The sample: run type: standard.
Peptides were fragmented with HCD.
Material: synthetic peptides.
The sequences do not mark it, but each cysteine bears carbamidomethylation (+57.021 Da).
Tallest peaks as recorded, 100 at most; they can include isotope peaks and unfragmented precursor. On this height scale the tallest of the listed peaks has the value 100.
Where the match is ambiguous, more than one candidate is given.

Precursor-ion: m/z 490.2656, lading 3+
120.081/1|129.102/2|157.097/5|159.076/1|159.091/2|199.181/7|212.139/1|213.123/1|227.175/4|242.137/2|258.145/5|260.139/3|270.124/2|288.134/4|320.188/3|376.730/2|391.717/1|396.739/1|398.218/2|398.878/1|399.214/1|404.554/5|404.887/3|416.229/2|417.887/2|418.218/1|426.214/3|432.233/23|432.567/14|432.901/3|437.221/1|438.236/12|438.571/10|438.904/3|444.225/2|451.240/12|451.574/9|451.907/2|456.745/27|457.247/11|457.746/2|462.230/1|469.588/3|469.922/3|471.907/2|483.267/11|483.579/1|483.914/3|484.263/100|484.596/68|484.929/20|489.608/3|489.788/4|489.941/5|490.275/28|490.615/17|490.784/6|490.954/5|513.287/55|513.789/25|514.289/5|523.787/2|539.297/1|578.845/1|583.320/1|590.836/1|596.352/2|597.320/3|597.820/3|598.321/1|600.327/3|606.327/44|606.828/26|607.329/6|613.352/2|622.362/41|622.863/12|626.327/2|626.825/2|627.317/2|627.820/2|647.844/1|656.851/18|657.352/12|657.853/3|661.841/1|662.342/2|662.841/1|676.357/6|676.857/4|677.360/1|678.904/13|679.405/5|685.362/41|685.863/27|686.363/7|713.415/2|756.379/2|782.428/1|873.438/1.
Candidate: VGTWICLPGRPGR
Posterior probability: 0.99
Next best: -
Calculated mass: 1467.7769 Da
Mass error: -1.3 ppm
Bonds covered: 8 of 12
Neutral mass: 1467.775 Da
Fragment matches: 320.188: y6(2+) | 376.730: y7(2+) | 456.745: y8(2+) | 513.287: y9(2+) | 606.327: y10(2+) | 404.554: y10(3+) | 656.851: y11(2+) | 438.236: y11(3+) | 685.362: y12(2+) | 457.247: y12(3+) | 157.097: b2 | 258.145: b3 | 444.225: b4 | 647.844: b12(2+) | 676.357: y12-18(2+) | 426.214: b4-18 | 539.297: b5-18 | 129.102: a2 | 416.229: a4 | 484.263: prec-18(3+) | 159.076: internal GT | 260.139: internal TW-28 | 270.124: internal TW-18 | 288.134: internal TW | 159.091: Imm-W | 404.887: y10(3+) 13C | 438.571: y11(3+) 13C | 438.904: y11(3+) 13C2 | 484.596: prec-18(3+) 13C | 484.929: prec-18(3+) 13C2 | 513.789: y9(2+) 13C | 514.289: y9(2+) 13C2 | 606.828: y10(2+) 13C | 607.329: y10(2+) 13C2 | 657.352: y11(2+) 13C | 657.853: y11(2+) 13C2 | 676.857: y12-18(2+) 13C | 677.360: y12-18(2+) 13C2 | 685.863: y12(2+) 13C | 686.363: y12(2+) 13C2